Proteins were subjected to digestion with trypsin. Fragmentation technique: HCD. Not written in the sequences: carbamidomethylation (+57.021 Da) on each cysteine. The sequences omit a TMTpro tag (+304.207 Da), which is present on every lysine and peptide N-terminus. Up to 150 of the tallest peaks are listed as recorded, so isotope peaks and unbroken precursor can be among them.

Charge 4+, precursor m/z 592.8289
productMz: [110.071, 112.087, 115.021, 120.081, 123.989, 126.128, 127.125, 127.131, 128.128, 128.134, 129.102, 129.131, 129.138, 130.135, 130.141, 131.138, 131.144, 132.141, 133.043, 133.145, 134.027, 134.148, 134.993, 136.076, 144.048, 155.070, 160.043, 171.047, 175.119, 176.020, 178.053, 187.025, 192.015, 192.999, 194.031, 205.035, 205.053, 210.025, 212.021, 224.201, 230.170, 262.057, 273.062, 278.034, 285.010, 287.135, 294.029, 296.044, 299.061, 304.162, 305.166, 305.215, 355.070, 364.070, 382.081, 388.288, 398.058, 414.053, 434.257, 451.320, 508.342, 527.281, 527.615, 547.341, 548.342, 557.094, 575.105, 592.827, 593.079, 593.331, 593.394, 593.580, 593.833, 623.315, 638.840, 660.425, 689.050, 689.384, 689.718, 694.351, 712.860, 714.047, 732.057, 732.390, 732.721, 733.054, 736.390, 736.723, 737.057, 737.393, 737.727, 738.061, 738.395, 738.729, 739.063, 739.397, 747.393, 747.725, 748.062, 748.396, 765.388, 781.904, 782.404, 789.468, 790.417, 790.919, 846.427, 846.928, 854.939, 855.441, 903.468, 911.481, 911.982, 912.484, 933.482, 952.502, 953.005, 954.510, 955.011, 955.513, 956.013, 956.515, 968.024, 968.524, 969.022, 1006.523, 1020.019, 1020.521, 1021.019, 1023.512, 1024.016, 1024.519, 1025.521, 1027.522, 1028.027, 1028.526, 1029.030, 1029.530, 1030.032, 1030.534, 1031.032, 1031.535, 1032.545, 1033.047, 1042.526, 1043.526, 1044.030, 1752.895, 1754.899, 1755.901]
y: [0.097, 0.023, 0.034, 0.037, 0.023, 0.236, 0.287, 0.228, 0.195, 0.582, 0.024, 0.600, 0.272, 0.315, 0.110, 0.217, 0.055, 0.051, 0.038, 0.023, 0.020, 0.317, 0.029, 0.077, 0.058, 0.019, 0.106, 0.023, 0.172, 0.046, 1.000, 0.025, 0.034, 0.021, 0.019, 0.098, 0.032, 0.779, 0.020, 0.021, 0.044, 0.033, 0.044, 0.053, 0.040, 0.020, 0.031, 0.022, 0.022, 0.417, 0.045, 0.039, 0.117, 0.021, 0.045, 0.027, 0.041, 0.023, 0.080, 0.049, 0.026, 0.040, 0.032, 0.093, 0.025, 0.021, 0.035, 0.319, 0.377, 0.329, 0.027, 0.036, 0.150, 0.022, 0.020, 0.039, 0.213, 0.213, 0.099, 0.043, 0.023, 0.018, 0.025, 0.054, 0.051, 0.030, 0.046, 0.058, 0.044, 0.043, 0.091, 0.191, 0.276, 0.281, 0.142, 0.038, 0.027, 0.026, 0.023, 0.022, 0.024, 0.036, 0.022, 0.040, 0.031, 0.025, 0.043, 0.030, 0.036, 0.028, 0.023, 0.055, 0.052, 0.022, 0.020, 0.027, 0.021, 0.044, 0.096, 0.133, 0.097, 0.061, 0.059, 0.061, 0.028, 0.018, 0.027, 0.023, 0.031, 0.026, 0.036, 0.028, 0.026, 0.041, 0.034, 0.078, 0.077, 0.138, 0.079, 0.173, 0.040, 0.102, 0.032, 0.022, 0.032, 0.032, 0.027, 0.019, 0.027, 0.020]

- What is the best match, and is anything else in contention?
  EIIEGCIRQNKDER (very high)

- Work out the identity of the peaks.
  y1 175.119, y2 304.162, y10^2 790.417, y10^3 527.281, y11^2 854.939, y12^2 911.481, y13^2 968.024, b1 434.257, b2 547.341, b3 660.425, b4 789.468, b6 1006.523, b12^3 689.050, b13^3 732.057, y2-NH3 287.135, y10-NH3^2 781.904, y11-NH3^2 846.427, precursor^4 592.827, R-NH3 immonium 112.087, C(cam) immonium 133.043, tag ion 305.215, tag reporter 126.128, tag reporter 127.125, tag reporter 127.131, tag reporter 128.128, tag reporter 128.134, tag reporter 129.131, tag reporter 129.138, tag reporter 130.135, tag reporter 130.141, tag reporter 131.138, tag reporter 131.144, tag reporter 132.141, tag reporter 133.145, tag reporter 134.148, y2 M+1 305.166, y10^3 M+1 527.615, b2 M+1 548.342, precursor^4 M+1 593.079, precursor^4 M+2 593.331, precursor^4 M+3 593.580, b12^3 M+1 689.384, b12^3 M+2 689.718, b13^3 M+1 732.390, b13^3 M+2 732.721, b13^3 M+3 733.054, y10-NH3^2 M+1 782.404, y10^2 M+1 790.919, y11-NH3^2 M+1 846.928, y11^2 M+1 855.441, y12^2 M+1 911.982, y12^2 M+2 912.484, y13^2 M+1 968.524, y13^2 M+2 969.022